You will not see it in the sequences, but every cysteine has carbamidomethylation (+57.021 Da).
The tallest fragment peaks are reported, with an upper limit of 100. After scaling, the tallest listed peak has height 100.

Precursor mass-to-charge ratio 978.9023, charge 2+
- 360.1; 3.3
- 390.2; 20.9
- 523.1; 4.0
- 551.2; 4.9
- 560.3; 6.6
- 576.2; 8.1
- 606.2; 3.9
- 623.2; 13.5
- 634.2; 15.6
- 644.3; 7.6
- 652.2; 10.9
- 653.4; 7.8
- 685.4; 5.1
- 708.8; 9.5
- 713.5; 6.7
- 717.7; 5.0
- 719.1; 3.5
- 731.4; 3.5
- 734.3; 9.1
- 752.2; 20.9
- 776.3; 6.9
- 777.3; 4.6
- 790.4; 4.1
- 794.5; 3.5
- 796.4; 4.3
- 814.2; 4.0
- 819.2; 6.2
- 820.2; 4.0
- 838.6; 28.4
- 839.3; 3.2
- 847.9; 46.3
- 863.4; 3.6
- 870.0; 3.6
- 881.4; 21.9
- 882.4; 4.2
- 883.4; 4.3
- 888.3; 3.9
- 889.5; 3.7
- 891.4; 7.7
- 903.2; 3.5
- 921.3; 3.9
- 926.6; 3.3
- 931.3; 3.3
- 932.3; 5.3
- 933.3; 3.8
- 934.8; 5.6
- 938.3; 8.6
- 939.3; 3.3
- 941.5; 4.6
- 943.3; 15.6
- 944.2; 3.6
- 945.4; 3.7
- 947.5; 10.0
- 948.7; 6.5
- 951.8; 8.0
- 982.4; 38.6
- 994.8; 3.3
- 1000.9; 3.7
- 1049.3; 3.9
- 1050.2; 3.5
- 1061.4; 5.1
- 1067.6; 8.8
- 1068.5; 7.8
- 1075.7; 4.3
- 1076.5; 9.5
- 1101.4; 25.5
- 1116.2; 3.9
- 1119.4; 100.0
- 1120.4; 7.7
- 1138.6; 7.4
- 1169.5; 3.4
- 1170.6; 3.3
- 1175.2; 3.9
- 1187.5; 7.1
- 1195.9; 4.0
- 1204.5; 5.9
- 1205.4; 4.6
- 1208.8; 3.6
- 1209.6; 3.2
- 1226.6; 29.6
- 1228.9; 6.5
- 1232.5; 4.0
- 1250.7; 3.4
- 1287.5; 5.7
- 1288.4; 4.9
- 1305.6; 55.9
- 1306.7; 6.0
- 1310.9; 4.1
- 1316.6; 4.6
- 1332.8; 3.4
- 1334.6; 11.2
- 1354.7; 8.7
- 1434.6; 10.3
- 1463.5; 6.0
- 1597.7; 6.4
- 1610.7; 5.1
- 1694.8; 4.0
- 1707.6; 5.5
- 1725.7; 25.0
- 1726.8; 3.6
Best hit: [+27.9949]-FSPYEWHTEEFEDGR, probability 65%; or FS[+27.9949]PYEWHTEEFEDGR, probability 20%; or something unlisted, probability 15%
Positional isomers that this scan does not fully resolve.
Neutral mass: 1955.790 Da
Fragment annotation, taking the likeliest candidate: y9 1119.4, y10 1305.6, y13++ 847.9, y8 982.4, y9-H2O 1101.4, b13 1725.7, y7 881.4, y6 752.2, b5-H2O 634.2, y5 623.2, b10 1334.6, b5 652.2, y11 1434.6, a7 947.5, y11-H2O++ 708.8, b8 1076.5, y6-H2O 734.3, y14++ 891.4, y9 isotope 1120.4, b9-H2O 1187.5, y9++ 560.3, y12 1597.7, b11-H2O 1463.5, y10 isotope 1306.7, y10-H2O 1287.5, b13-H2O 1707.6, b12 1610.7, y10-H2O isotope 1288.4, b10-H2O 1316.6, y7 isotope 882.4, y13 1694.8, b4 523.1, y5-NH3 606.2, b13 isotope 1726.8, b3 360.1

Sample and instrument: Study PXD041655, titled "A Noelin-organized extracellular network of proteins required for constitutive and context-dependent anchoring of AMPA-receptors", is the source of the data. Species listed for the study: Mus musculus and Rattus norvegicus. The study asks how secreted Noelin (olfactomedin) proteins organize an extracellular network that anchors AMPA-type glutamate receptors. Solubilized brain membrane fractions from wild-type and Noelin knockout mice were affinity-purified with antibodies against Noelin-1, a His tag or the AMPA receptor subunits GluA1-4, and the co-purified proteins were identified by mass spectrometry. Experimental condition: method: Orbitrap Elite, nanoLC-MS/MS, CID top-10, positive; genotype: Noelin-1/2/3 triple knockout; treatment: affinity purification with anti-GluA1-4 antibody mix. The protease here was trypsin. Fragmentation used: CID. MS2 resolution: low (0.5 m/z tolerance).